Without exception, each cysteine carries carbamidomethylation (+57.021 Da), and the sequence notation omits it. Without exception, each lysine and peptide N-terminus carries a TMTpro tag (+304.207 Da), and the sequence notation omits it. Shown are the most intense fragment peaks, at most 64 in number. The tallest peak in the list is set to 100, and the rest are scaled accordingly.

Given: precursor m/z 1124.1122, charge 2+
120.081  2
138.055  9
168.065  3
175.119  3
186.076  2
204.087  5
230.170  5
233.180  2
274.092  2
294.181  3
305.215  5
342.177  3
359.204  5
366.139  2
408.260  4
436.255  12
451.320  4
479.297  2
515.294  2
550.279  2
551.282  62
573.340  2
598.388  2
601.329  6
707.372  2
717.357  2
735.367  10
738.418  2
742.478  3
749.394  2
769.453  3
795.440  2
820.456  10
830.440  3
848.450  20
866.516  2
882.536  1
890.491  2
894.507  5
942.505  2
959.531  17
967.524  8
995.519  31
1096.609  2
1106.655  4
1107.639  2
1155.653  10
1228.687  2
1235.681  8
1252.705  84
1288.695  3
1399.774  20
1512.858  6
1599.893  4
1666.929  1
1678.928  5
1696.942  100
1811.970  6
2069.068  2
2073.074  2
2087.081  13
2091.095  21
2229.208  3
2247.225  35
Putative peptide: MDPSLFPPVPLFSGVPSR, almost certain, 99%
Mods: only the fixed ones; Chemical formula: C99[13C]7H164N22[15N]2O27S; Mass error: +0.2 ppm; Backbone bonds with an ion: 12 of 17; Organism: Rattus norvegicus; Order taken from the database: P8-V9, P10-L11, F12-S13, G14-V15, P16-S17
Assigned peaks:
- immonium F, 120.081
- y1, 175.119
- internal PPV, 294.181
- tag ion, 305.215
- y3-NH3, 342.177
- y3, 359.204
- a1, 408.260
- b1, 436.255
- y5, 515.294
- b2, 551.282
- a4, 707.372
- b4-H2O, 717.357
- b4, 735.367
- y7, 749.394
- a5, 820.456
- b5-H2O, 830.440
- b5, 848.450
- y9-NH3, 942.505
- y9, 959.531
- a6, 967.524
- b6, 995.519
- y11, 1155.653
- y12-NH3, 1235.681
- y12, 1252.705
- b9, 1288.695
- y13, 1399.774
- y14, 1512.858
- y15, 1599.893
- y16-H2O, 1678.928
- y16, 1696.942
- y17, 1811.970
- p, 2247.225

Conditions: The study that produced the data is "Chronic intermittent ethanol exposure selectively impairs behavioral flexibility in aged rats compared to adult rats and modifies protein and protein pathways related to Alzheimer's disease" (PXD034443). Source organism: Rattus norvegicus. The sample: material: hippocampus; time: young adult (8 weeks old at start); tmt mix: ethanol gavage and water gavage rats; fraction: 20. Proteins were subjected to digestion with trypsin. Acquisition was done on Q Exactive HF.